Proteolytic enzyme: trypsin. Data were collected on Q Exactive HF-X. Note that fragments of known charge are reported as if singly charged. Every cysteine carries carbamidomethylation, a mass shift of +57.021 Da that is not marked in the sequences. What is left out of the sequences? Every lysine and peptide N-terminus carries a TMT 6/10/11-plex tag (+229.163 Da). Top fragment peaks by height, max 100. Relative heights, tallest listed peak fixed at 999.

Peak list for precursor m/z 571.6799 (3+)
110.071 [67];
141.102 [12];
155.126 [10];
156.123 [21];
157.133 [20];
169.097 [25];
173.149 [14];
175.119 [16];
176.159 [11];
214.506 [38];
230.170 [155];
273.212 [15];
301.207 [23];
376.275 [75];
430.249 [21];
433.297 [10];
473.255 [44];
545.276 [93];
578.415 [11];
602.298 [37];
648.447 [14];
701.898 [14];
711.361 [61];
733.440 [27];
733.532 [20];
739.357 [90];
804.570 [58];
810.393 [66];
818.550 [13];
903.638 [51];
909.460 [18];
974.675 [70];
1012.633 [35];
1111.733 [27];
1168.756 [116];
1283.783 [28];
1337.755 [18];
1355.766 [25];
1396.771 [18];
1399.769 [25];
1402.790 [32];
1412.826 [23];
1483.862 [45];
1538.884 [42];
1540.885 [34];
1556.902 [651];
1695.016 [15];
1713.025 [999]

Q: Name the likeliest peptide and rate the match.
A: AEDGHAVAKK, secure

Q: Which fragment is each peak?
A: 1713.025 is parent, 230.170 is intact tag, 1168.756 is y(7), 545.276 is b(3), 739.357 is b(5), 376.275 is y(1), 974.675 is y(5), 110.071 is imm(H), 810.393 is b(6), 711.361 is a(5), 804.570 is y(3), 903.638 is y(4), 602.298 is b(4), 1283.783 is y(8), 1111.733 is y(6), 1412.826 is y(9), 301.207 is b(1), 430.249 is b(2), 733.532 is y(2), 1337.755 is b(9), 909.460 is b(7), 273.212 is a(1)

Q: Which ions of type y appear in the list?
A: y1, y2, y3, y4, y5, y6, y7, y8 and y9.